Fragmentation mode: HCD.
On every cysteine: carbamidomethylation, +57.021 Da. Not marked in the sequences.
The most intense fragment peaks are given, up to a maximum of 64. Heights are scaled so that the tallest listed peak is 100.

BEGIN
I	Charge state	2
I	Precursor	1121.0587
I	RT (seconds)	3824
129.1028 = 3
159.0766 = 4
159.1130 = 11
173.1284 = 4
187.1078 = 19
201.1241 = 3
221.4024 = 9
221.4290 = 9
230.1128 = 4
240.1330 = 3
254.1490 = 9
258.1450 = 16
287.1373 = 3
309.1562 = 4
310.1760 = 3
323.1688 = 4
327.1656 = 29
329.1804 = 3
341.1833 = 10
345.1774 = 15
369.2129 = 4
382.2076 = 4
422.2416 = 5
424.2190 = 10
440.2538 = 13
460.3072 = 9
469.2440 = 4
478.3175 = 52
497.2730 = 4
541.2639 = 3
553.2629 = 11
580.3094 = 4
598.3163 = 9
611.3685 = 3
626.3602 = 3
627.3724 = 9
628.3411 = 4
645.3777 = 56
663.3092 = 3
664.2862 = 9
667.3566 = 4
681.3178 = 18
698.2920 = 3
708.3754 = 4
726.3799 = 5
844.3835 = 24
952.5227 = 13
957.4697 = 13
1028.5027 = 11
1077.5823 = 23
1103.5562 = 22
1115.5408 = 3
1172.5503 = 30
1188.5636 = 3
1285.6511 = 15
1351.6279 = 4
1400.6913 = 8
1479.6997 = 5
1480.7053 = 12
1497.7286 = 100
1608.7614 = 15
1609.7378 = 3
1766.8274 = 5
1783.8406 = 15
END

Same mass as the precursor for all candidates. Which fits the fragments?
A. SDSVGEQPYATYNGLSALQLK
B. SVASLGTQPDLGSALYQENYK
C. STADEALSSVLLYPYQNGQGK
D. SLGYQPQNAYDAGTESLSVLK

Candidate B. The matched b and y ions number 0 for A, 15 for B, 0 for C and 2 for D.

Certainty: 99%
Peak labels: y1-H2O at 129.10 | internal AS at 159.08 | a2 at 159.11 | internal SL-CO at 173.13 | b2 at 187.11 | internal SL at 201.12 | internal TQ at 230.11 | b3-H2O at 240.13 | b3 at 258.15 | internal GTQ at 287.14 | y2 at 310.18 | b4-H2O at 327.17 | internal ASLG at 329.18 | b4 at 345.18 | y3 at 424.22 | b5-H2O at 440.25 | b6-H2O at 497.27 | internal PDLGSA at 541.26 | y4 at 553.26 | b7-H2O at 598.32 | y5-H2O at 663.31 | y5-NH3 at 664.29 | y5 at 681.32 | b8-H2O at 726.38 | y6 at 844.38 | y7 at 957.47 | y8 at 1028.50 | y9 at 1115.54 | y10 at 1172.55 | y11 at 1285.65 | y13-H2O at 1479.70 | y13-NH3 at 1480.71 | y13 at 1497.73 | y14-NH3 at 1608.76 | y16-NH3 at 1766.83 | y16 at 1783.84